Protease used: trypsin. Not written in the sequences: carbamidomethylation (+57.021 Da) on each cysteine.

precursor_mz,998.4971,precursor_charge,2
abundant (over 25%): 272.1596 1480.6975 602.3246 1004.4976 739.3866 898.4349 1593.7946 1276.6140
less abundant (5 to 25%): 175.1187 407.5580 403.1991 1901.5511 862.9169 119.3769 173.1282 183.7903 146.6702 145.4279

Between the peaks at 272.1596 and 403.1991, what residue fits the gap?
The spacing comes out at 131.0395. That corresponds to methionine (M), residue mass 131.0405.

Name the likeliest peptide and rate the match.
TVAMIGFGSQGHAHAENLR
Estimated confidence: secure, 99%

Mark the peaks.
272.1596 b3; 1480.6975 y14; 602.3246 y5; 1004.4976 y9; 739.3866 y6; 898.4349 y17^2; 1593.7946 y15; 1276.6140 y12; 175.1187 y1; 403.1991 b4; 862.9169 y16^2; 173.1282 a2

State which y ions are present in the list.
y1, y5, y6, y9, y12, y14, y15, y16 and y17.

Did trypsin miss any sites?
No, none.

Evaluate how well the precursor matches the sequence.
Theoretical m/z = 998.4945, thus error = +2.6 ppm.